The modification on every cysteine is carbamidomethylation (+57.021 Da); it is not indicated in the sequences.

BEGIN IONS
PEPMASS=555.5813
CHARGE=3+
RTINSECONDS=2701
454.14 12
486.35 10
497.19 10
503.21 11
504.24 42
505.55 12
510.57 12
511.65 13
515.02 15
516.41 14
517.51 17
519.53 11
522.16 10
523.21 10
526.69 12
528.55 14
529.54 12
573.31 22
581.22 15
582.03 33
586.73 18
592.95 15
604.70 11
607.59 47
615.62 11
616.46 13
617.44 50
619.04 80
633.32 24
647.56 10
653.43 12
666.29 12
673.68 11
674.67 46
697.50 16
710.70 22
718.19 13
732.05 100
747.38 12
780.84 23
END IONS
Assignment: DSDNARVCNESLRE
Match confidence: almost certain
PTMs: only the fixed ones
Formula: C63H105N23O28S
Monoisotopic mass: 1663.7220 Da
Explained intensity: 40%
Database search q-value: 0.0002
Protein's organism: Schizosaccharomyces pombe
Fragment matches: {"y4": 504.24, "y5": 633.32, "y6": 747.38, "y7 2+": 454.14, "y9 2+": 582.03, "y10 2+": 617.44, "y11 2+": 674.67, "y12 2+": 732.05, "b5": 503.21, "b10 2+": 581.22}

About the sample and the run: The sample was sourced from Schizosaccharomyces pombe OY26. Sample details: strain: oy26; material: whole cell lysate; extract: in-gel digest with AspN. The protease here was Asp-N. Instrument used: LTQ Orbitrap Elite. Fragmentation used: CID. Fragment tolerance: 0.5 m/z.